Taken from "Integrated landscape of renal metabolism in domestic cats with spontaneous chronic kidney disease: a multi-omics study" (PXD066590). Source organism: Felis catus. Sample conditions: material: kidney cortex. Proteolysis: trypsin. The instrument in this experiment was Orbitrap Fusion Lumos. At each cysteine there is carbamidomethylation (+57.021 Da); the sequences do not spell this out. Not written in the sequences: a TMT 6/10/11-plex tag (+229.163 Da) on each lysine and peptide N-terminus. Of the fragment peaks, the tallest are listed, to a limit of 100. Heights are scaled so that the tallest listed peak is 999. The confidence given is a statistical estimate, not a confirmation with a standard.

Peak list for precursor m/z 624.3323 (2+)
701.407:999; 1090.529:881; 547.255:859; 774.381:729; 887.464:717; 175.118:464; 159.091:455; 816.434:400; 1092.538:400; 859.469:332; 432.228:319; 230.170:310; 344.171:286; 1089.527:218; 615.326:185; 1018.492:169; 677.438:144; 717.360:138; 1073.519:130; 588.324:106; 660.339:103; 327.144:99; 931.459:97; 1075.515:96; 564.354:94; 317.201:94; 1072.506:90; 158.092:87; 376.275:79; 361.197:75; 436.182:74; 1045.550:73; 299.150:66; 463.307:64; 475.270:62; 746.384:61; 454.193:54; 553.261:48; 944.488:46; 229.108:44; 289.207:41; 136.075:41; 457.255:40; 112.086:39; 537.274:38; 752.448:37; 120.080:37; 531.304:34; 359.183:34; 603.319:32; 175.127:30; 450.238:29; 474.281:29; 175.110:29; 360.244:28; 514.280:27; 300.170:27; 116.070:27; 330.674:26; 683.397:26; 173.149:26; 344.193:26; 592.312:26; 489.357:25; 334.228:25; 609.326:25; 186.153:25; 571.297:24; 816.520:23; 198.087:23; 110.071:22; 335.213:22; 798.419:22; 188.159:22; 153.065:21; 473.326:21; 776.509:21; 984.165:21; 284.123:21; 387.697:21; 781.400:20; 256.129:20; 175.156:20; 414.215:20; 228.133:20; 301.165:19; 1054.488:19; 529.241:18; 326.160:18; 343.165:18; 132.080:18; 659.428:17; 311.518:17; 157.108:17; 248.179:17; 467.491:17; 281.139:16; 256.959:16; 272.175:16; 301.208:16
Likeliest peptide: SDDLGGLWR
Estimated confidence: 0.99
Modifications: only the fixed ones | Molecular formula: C52[13C]4H87N14[15N]O17 | Error: -0.7 ppm | Cleavages seen: 8 of 8 | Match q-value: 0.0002 | Protein: Dimethylaniline monooxygenase [N-oxide-forming] (FMO1, A0ABI7WAA9) | Location: 34-42 | Protein's organism: Felis catus | Order not shown by the fragments: none
Ion assignments: imm R-NH3 at 112.09 | y1-H2O at 157.11 | y1-NH3 at 158.09 | imm W at 159.09 | y1 at 175.12 | int. LGG at 228.13 | tag ion at 230.17 | int. LW-CO at 272.18 | a1 at 289.21 | int. LW at 300.17 | b1 at 317.20 | y2-NH3 at 344.17 | y2 at 361.20 | b2-H2O at 414.22 | b2 at 432.23 | y3-NH3 at 457.26 | y3 at 474.28 | y4-NH3 at 514.28 | b3-H2O at 529.24 | y4 at 531.30 | b3 at 547.26 | y5-NH3 at 571.30 | y5 at 588.32 | p-H2O++ at 615.33 | b4 at 660.34 | y6 at 701.41 | b5 at 717.36 | a6 at 746.38 | b6 at 774.38 | y7-H2O at 798.42 | y7 at 816.43 | a7 at 859.47 | b7 at 887.46 | y8 at 931.46